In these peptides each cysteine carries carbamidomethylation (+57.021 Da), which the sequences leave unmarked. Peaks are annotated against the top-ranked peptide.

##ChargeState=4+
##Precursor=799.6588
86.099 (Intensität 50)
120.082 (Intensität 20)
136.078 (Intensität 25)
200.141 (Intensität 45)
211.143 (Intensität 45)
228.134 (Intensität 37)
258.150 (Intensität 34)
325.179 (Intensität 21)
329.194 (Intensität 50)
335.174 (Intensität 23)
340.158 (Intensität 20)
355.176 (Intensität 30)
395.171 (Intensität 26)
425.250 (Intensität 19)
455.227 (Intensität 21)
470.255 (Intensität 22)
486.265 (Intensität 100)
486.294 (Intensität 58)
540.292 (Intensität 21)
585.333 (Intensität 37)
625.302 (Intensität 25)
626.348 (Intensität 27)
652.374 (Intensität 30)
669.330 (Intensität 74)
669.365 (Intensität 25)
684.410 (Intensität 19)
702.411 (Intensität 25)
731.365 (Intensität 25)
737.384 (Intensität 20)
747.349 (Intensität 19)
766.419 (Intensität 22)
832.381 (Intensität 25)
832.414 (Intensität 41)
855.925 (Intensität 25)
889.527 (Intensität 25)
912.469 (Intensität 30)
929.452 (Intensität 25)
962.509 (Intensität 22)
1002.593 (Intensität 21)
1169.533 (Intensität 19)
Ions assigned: [(486.27, "y4"), (585.33, "y5"), (684.41, "y6"), (228.13, "b2"), (652.37, "b6"), (766.42, "b7"), (258.15, "y2-NH3"), (200.14, "a2"), (86.10, "imm L/I"), (120.08, "imm F"), (136.08, "imm Y")]
Putative peptide: NLPLVDNICAYANSYHSYVIGFVVPNQK - 60%

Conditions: Organism(s): Homo sapiens. Cleaved with trypsin. Run on TripleTOF 5600.